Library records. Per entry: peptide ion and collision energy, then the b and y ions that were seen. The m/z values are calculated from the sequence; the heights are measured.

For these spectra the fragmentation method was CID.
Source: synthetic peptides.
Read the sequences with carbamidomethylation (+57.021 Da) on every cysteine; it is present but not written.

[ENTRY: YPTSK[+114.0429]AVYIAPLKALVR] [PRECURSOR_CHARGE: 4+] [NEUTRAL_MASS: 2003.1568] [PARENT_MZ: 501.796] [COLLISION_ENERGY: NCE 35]
{572.366, 100} "y10++"
{621.900, 47} "y11++"
{381.693, 35} "b6++"
{431.227, 35} "b7++"
{490.834, 31} "y9++"
{614.372, 19} "y16+++"
{434.292, 16} "y8++"
{582.021, 15} "y15+++"
{398.774, 13} "y7++"
{414.936, 11} "y11+++"
{657.419, 9} "y12++"
{762.378, 8} "b6"
{861.446, 5} "b7"
{512.759, 4} "b8++"
{569.301, 4} "b9++"
{691.341, 4} "b5"
{261.123, 3} "b2"
{346.174, 3} "b5++"
{458.309, 3} "y4"
{449.203, 2} "b4"
{519.328, 2} "y13+++"
{548.338, 2} "y14+++"
{604.819, 2} "b10++"
{796.540, 2} "y7"
{327.559, 1} "y9+++"
{350.247, 1} "y6++"
{362.171, 1} "b3"
{438.615, 1} "y12+++"
{586.404, 1} "y5"

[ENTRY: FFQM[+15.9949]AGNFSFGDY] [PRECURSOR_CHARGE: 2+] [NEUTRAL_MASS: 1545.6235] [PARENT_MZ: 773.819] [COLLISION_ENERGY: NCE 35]
{588.230, 100} "y5"
{959.408, 97} "b8"
{906.363, 67} "y8"
{641.275, 66} "b5"
{735.298, 59} "y6"
{570.238, 52} "b4"
{1046.440, 47} "b9"
{977.400, 46} "y9"
{812.340, 44} "b7"
{1193.508, 44} "b10"
{501.198, 42} "y4"
{1124.435, 31} "y10"
{698.297, 29} "b6"
{1365.557, 25} "b12"
{354.130, 23} "y3"
{849.341, 23} "y7"
{423.203, 18} "b3"
{1250.530, 11} "b11"
{297.108, 10} "y2"
{295.144, 5} "b2"
{1252.494, 2} "y11"

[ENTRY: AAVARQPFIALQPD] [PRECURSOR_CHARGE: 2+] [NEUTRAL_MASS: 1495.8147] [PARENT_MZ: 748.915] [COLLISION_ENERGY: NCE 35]
{1138.673, 100} "b11"
{1266.732, 75} "b12"
{633.870, 54} "b12++"
{359.156, 46} "y3"
{569.840, 28} "b11++"
{954.552, 27} "b9"
{1025.589, 19} "b10"
{231.098, 16} "y2"
{513.298, 16} "b10++"
{469.288, 11} "b5"
{841.468, 8} "b8"
{543.277, 7} "y5"
{597.347, 7} "b6"
{472.240, 6} "y4"
{1028.541, 6} "y9"
{313.187, 5} "b4"
{656.361, 4} "y6"
{900.483, 4} "y8"
{682.396, 3} "b13++"
{713.396, 3} "y13++"
{477.780, 2} "b9++"
{628.343, 2} "y11++"
{677.878, 2} "y12++"
{1184.642, 1} "y10"

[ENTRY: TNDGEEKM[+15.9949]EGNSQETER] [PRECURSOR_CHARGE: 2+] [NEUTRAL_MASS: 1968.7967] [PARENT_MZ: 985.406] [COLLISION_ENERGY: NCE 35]
{820.347, 100} "y14++"
{920.407, 92} "y8"
{1196.485, 77} "y10"
{921.362, 63} "b8"
{1049.449, 54} "y9"
{1050.404, 44} "b9"
{1453.622, 36} "y12"
{749.342, 32} "y6"
{863.385, 27} "y7"
{877.860, 27} "y15++"
{727.315, 22} "y12++"
{662.310, 19} "y5"
{646.231, 17} "b6"
{1324.580, 16} "y11"
{774.326, 14} "b7"
{611.238, 13} "b11++"
{1436.559, 11} "b13"
{1795.692, 11} "b16"
{833.828, 10} "b15++"
{534.252, 9} "y4"
{405.209, 7} "y3"
{517.189, 7} "b5"
{1221.469, 5} "b11"
{1565.602, 5} "b14"
{331.125, 4} "b3"
{388.146, 4} "b4"
{783.305, 4} "b14++"
{1107.426, 4} "b10"
{1582.665, 3} "y13"
{1754.713, 3} "y15"
{554.217, 2} "b10++"
{934.882, 2} "y16++"
{1666.650, 2} "b15"
{304.162, 1} "y2"
{791.836, 1} "y13++"

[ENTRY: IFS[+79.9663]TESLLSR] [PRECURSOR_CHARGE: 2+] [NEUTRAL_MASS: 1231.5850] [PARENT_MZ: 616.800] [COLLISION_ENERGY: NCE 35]
{972.440, 100} "y8"
{560.258, 83} "y9++"
{575.351, 63} "y5"
{375.235, 59} "y3"
{261.160, 48} "b2"
{262.151, 44} "y2"
{704.394, 30} "y6"
{488.319, 28} "y4"
{805.441, 27} "y7"
{428.158, 19} "b3"
{486.724, 10} "y8++"
{658.248, 10} "b5"
{1119.508, 8} "y9"
{745.280, 6} "b6"
{858.365, 6} "b7"
{971.449, 6} "b8"
{403.224, 4} "y7++"
{529.206, 4} "b4"
{175.119, 2} "y1"
{1058.481, 2} "b9"
{352.701, 1} "y6++"

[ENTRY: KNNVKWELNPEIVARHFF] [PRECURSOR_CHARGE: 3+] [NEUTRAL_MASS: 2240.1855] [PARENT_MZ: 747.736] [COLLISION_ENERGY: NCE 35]
{965.026, 100} "b16++"
{776.420, 72} "y6"
{677.352, 70} "y5"
{889.504, 64} "y7"
{1115.600, 60} "y9"
{558.303, 55} "y9++"
{893.475, 54} "y14++"
{1057.052, 49} "y17++"
{1126.600, 39} "b9"
{829.428, 37} "y13++"
{896.497, 28} "b15++"
{736.388, 27} "y12++"
{733.394, 24} "b12++"
{606.315, 19} "y4"
{615.325, 19} "y10++"
{676.852, 17} "b11++"
{943.010, 16} "y15++"
{1012.557, 16} "b8"
{313.155, 12} "y2"
{456.257, 12} "b4"
{584.352, 12} "b5"
{671.867, 12} "y11++"
{1000.031, 12} "y16++"
{450.214, 11} "y3"
{1018.547, 11} "y8"
{563.804, 10} "b9++"
{612.330, 10} "b10++"
{445.256, 9} "y7++"
{899.473, 9} "b7"
{506.782, 8} "b8++"
{782.928, 6} "b13++"
{818.446, 6} "b14++"
{1229.643, 6} "y10"
{770.431, 5} "b6"
{339.180, 4} "y5++"
{1038.561, 4} "b17++"
{357.188, 3} "b3"
{225.610, 2} "y3++"
{228.632, 2} "b4++"
{243.145, 2} "b2"
{388.714, 2} "y6++"
{509.777, 2} "y8++"
{1342.727, 2} "y11"
{1352.696, 2} "b11"

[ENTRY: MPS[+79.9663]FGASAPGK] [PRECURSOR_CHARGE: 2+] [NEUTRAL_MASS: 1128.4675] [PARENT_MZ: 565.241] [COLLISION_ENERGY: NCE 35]
{499.721, 100} "y10++"
{301.187, 51} "y3"
{587.315, 28} "y7"
{901.382, 22} "y9"
{530.293, 21} "y6"
{451.194, 17} "y9++"
{459.256, 16} "y5"
{734.383, 16} "y8"
{372.224, 14} "y4"
{229.101, 13} "b2"
{396.099, 9} "b3"
{543.167, 9} "b4"
{998.434, 9} "y10"
{671.226, 7} "b6"
{829.295, 6} "b8"
{600.189, 5} "b5"
{204.134, 4} "y2"
{983.369, 3} "b10"
{367.695, 2} "y8++"
{758.258, 2} "b7"

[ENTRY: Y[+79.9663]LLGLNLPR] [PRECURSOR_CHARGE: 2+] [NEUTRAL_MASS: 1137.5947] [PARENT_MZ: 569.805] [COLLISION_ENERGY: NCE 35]
{669.404, 100} "y6"
{782.488, 66} "y7"
{272.172, 49} "y2"
{357.121, 47} "b2"
{499.299, 47} "y4"
{867.438, 46} "b7"
{640.311, 29} "b5"
{470.205, 27} "b3"
{612.383, 25} "y5"
{385.256, 20} "y3"
{527.227, 14} "b4"
{754.354, 12} "b6"
{391.748, 9} "y7++"
{175.119, 3} "y1"
{448.290, 2} "y8++"
{964.490, 2} "b8"
{895.572, 1} "y8"

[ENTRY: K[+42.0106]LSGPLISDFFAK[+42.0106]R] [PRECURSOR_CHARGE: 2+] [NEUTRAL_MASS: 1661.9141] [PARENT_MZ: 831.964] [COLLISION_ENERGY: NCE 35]
{912.457, 100} "y7"
{1379.732, 47} "y12"
{1235.678, 43} "y10"
{751.471, 30} "b7"
{1292.700, 26} "y11"
{746.912, 25} "y13++"
{563.330, 17} "y4"
{710.398, 17} "y5"
{1025.542, 17} "y8"
{690.370, 14} "y12++"
{953.530, 13} "b9"
{371.229, 12} "b3"
{638.387, 11} "b6"
{416.262, 10} "y3"
{659.856, 10} "b12++"
{825.425, 10} "y6"
{284.197, 9} "b2"
{646.854, 9} "y11++"
{1138.625, 8} "y9"
{428.250, 6} "b4"
{456.732, 6} "y7++"
{1100.599, 6} "b10"
{1247.667, 6} "b11"
{1318.704, 6} "b12"
{1488.810, 6} "b13"
{345.224, 5} "y2"
{618.343, 5} "y10++"
{513.274, 4} "y8++"
{550.803, 4} "b10++"
{525.303, 3} "b5"
{744.909, 2} "b13++"
{1492.816, 1} "y13"

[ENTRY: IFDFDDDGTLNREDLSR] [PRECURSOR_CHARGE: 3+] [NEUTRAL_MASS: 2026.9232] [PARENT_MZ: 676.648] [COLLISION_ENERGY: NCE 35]
{884.393, 100} "y15++"
{957.927, 22} "y16++"
{827.355, 17} "b14++"
{753.309, 11} "b6"
{261.160, 6} "b2"
{638.282, 5} "b5"
{376.187, 4} "b3"
{580.805, 4} "y10++"
{695.831, 4} "y12++"
{262.151, 1} "y2"

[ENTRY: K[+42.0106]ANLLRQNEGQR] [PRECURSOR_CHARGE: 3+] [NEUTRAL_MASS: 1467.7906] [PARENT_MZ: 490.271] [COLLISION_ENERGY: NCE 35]
{614.331, 100} "y10++"
{649.850, 50} "y11++"
{500.768, 40} "y8++"
{444.226, 30} "y7++"
{557.310, 17} "y9++"
{242.150, 16} "b2"
{360.199, 14} "y3"
{469.277, 13} "b4"
{356.193, 11} "b3"
{291.684, 10} "b5++"
{555.307, 8} "b9++"
{369.735, 6} "b6++"
{582.361, 4} "b5"
{603.284, 4} "y5"
{433.764, 3} "b7++"
{731.343, 3} "y6"
{583.817, 2} "b10++"
{738.462, 2} "b6"
{175.119, 1} "y1"
{647.847, 1} "b11++"